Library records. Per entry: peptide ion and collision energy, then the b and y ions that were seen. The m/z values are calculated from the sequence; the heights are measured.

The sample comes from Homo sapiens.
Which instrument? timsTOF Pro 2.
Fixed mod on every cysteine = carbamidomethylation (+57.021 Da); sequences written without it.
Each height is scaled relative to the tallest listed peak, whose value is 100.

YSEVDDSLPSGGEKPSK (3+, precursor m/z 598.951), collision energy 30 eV
234.145 : 76 "y2"
331.198 : 61 "y3"
380.145 : 78 "b3"
443.735 : 100 "y9 2+"
459.293 : 68 "y4"
479.214 : 47 "b4"
601.307 : 79 "y12 2+"
658.820 : 78 "y13 2+"
702.378 : 53 "y7"
708.354 : 80 "y14 2+"
709.268 : 15 "b6"
772.876 : 88 "y15 2+"
789.410 : 55 "y8"
796.300 : 52 "b7"
816.392 : 63 "y16 2+"
886.463 : 31 "y9"
999.547 : 28 "y10"
1086.579 : 39 "y11"
1201.606 : 13 "y12"

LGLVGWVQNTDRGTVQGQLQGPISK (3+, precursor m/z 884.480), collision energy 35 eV
383.265 : 100 "b4"
440.287 : 88 "b5"
444.282 : 80 "y4"
501.303 : 55 "y5"
626.366 : 89 "b6"
628.354 : 84 "y12 2+"
629.362 : 51 "y6"
725.434 : 60 "b7"
792.429 : 63 "y15 2+"
891.468 : 69 "b17 2+"
927.526 : 26 "y9"
964.003 : 57 "y18 2+"
1055.584 : 17 "y10"
1104.580 : 49 "b21 2+"
1106.577 : 7 "y20 2+"
1135.088 : 67 "y21 2+"
1184.622 : 53 "y22 2+"

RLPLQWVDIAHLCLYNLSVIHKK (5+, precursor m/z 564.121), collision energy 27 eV
356.229 : 100 "y6 2+"
480.329 : 51 "b4"
608.388 : 59 "b5"
624.419 : 45 "y5"
711.451 : 53 "y6"
744.424 : 59 "y12 2+"
794.467 : 11 "b6"
812.953 : 53 "y13 2+"
962.527 : 59 "y16 2+"

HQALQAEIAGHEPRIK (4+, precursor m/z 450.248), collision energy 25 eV
266.125 : 51 "b2"
337.162 : 59 "b3"
390.230 : 54 "y6 2+"
418.741 : 15 "y7 2+"
450.246 : 74 "b4"
454.259 : 69 "y8 2+"
510.801 : 43 "y9 2+"
513.351 : 43 "y4"
575.322 : 65 "y10 2+"
578.305 : 100 "b5"
610.841 : 85 "y11 2+"
642.393 : 50 "y5"
649.342 : 15 "b6"
674.870 : 33 "y12 2+"
778.384 : 30 "b7"
779.452 : 3 "y6"
836.474 : 36 "y7"
907.511 : 48 "y8"
1020.595 : 11 "y9"

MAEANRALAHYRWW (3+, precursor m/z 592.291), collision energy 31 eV
203.085 : 5 "b2"
332.127 : 10 "b3"
337.158 : 28 "b6 2+"
372.677 : 20 "b7 2+"
391.176 : 19 "y2"
424.204 : 36 "y5 2+"
429.219 : 26 "b8 2+"
459.722 : 32 "y6 2+"
464.737 : 20 "b9 2+"
533.267 : 21 "b10 2+"
547.278 : 13 "y3"
629.833 : 24 "y9 2+"
686.855 : 24 "y10 2+"
692.849 : 34 "b12 2+"
710.341 : 5 "y4"
722.373 : 28 "y11 2+"
744.346 : 32 "b7"
786.895 : 41 "y12 2+"
822.413 : 100 "y13 2+"
847.400 : 13 "y5"
857.430 : 14 "b8"
918.437 : 44 "y6"
928.467 : 16 "b9"
1031.521 : 22 "y7"
1102.558 : 10 "y8"
1258.659 : 15 "y9"

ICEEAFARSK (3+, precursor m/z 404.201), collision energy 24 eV
274.122 : 48 "b2"
340.198 : 38 "y6 2+"
390.246 : 35 "y3"
404.719 : 43 "y7 2+"
461.283 : 31 "y4"
469.241 : 42 "y8 2+"
532.207 : 25 "b4"
549.256 : 100 "y9 2+"
603.244 : 24 "b5"
608.352 : 31 "y5"
679.389 : 31 "y6"
808.431 : 55 "y7"
937.474 : 32 "y8"

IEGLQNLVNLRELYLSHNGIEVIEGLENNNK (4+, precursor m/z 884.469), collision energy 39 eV
243.134 : 25 "b2"
300.155 : 25 "b3"
366.188 : 46 "y6 2+"
375.199 : 48 "y3"
413.239 : 41 "b4"
489.242 : 82 "y4"
541.298 : 45 "b5"
618.284 : 21 "y5"
655.341 : 48 "b6"
690.386 : 30 "b12 2+"
731.368 : 58 "y6"
768.425 : 31 "b7"
788.390 : 47 "y7"
867.493 : 36 "b8"
883.937 : 50 "y16 2+"
917.432 : 100 "y8"
928.517 : 100 "b16 2+"
1022.011 : 60 "y18 2+"
1030.516 : 64 "y9"
1094.620 : 29 "b10"
1129.585 : 44 "y10"
1139.121 : 21 "b20 2+"
1203.642 : 44 "b21 2+"
1253.177 : 32 "b22 2+"
1258.627 : 68 "y11"
1309.719 : 61 "b23 2+"
1374.240 : 28 "b24 2+"
1402.751 : 31 "b25 2+"
1428.733 : 31 "y13"
1542.776 : 22 "y14"

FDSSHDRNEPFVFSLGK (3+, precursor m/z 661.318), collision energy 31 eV
263.103 : 49 "b2"
317.218 : 68 "y3"
350.135 : 41 "b3"
404.250 : 60 "y4"
423.180 : 75 "b7 2+"
447.758 : 65 "y8 2+"
480.202 : 76 "b8 2+"
544.723 : 79 "b9 2+"
551.319 : 59 "y5"
574.226 : 42 "b5"
593.250 : 75 "b10 2+"
647.351 : 65 "y11 2+"
650.387 : 61 "y6"
666.784 : 74 "b11 2+"
689.253 : 67 "b6"
704.865 : 38 "y12 2+"
716.318 : 73 "b12 2+"
773.394 : 46 "y13 2+"
789.852 : 67 "b13 2+"
797.456 : 43 "y7"
816.910 : 100 "y14 2+"
833.368 : 62 "b14 2+"
860.426 : 98 "y15 2+"
889.910 : 62 "b15 2+"
894.508 : 46 "y8"
917.940 : 62 "y16 2+"
918.421 : 55 "b16 2+"
959.397 : 37 "b8"
1023.551 : 7 "y9"
1088.439 : 43 "b9"
1431.629 : 15 "b12"